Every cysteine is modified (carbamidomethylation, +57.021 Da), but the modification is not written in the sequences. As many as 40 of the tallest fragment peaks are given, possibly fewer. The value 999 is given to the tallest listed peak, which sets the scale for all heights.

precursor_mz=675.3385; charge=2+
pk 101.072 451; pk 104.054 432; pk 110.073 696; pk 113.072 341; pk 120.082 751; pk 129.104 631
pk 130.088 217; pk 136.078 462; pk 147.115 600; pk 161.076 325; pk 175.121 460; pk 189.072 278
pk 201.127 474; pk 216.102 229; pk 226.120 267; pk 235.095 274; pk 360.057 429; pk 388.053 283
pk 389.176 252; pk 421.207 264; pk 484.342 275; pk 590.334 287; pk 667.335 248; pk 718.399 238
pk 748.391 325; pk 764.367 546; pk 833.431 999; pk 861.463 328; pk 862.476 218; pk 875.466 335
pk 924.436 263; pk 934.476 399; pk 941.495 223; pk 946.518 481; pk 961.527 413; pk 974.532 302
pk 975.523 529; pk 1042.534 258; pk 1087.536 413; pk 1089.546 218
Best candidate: GMNTIDQGMAALK, 0.99
Modified residues: none
Elemental formula: C55H96N16O19S2
Intensity explained: 30%
Cleavages seen: 5 of 12
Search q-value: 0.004
From protein: YTH domain-containing family protein 2 (YTHDF2, Q9Y5A9)
Taxon: Homo sapiens
Stretches of unproven order: G1-M2, N3-T4, Q7-L12
Peak annotations: 833.431 is y8, 129.104 is y1-H2O, 147.115 is y1, 946.518 is y9, 101.072 is immonium Q, 104.054 is immonium M, 161.076 is a2, 189.072 is b2, 718.399 is y7, 130.088 is y1-NH3

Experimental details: Biological source: Homo sapiens. Sample details: strain: HK-2; material: cells; treatment: sodium oxalate. Digestion: trypsin. Acquisition details: instrument Q Exactive, fragmentation HCD.